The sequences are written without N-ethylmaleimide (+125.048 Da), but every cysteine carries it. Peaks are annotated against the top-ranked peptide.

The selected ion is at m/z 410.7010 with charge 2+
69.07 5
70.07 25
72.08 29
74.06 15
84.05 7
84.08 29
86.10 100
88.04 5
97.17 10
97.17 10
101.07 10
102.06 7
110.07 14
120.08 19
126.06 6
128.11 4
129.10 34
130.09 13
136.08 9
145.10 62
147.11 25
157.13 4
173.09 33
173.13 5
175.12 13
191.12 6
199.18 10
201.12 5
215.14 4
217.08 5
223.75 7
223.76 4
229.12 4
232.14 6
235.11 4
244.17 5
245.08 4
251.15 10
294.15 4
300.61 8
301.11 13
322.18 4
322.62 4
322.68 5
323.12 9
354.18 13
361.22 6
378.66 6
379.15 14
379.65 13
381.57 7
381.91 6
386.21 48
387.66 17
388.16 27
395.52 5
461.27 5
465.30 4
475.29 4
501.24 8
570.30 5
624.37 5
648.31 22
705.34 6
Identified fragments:
70.07 → imm(P)
74.06 → a1+
88.04 → imm(D)
120.08 → imm(F)
145.10 → a2+
173.09 → b2+
175.12 → y1+
386.21 → y3+
501.24 → y4+
648.31 → y5+
What it could be: {"TAFDPNR": "90%"}
PTMs: none | Error: -0.1 ppm | Bond coverage: 4 of 6 | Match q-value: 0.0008 | Taxon: Drosophila melanogaster | Order not shown by the fragments: T1-A2, P5-N6

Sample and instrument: Organism(s): Drosophila melanogaster. The sample was digested using trypsin. The instrument in this experiment was Q Exactive Plus; ions were fragmented by HCD.